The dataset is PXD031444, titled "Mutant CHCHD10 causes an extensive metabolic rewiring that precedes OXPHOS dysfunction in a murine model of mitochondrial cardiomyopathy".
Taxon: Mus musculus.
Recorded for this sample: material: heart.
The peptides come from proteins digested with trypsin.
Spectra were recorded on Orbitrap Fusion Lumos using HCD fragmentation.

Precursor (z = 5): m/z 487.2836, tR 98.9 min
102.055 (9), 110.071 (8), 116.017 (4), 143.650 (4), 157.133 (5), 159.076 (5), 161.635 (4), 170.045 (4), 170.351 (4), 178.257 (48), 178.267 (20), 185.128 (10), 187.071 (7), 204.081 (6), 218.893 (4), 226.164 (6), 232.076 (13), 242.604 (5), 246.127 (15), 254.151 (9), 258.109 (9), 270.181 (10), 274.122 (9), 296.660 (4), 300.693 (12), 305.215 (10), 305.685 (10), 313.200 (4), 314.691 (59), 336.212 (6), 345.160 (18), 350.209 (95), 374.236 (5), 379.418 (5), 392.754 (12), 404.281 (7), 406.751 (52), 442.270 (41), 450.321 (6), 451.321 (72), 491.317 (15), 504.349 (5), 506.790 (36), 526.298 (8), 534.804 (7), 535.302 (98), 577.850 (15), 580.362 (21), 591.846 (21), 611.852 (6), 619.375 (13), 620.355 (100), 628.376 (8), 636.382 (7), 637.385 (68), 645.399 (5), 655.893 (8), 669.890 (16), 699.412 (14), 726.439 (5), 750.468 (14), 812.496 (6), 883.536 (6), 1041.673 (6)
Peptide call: (+304.21)-VSHALAEGLGVIAC(+57.02)IGEK(+304.21)
Chance of being right: 99%
Modifications: a TMTpro tag on the N-terminus, carbamidomethylation on C14 and a TMTpro tag on K18
Matched intensity: 80%
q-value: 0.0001
From protein: Triosephosphate isomerase (Tpi1, P17751)
Measured neutral mass: 2431.382 Da
Order not shown by the fragments: I12-C14
Peaks accounted for:
102.055  imm. E
110.071  imm. H
157.133  AL-CO internal
159.076  EG-CO internal
185.128  AL internal
187.071  EG internal
204.081  AC(+57.02)-CO internal
226.164  y1++
232.076  AC(+57.02) internal
246.127  C(+57.02)I-CO internal
258.109  AEG internal
270.181  LGV internal
274.122  C(+57.02)I internal
305.215  cleaved tag
305.685  b3-H2O++
314.691  b3++
345.160  IAC(+57.02) internal
350.209  b4++
404.281  b1
406.751  b5++
442.270  b6++
451.321  y1
491.317  b2
506.790  b7++
526.298  b8-H2O++
535.302  b8++
580.362  y2
591.846  b9++
619.375  y3-H2O
620.355  b10++
628.376  b3
637.385  y3
669.890  b11++
699.412  b4
750.468  y4
812.496  b5
883.536  b6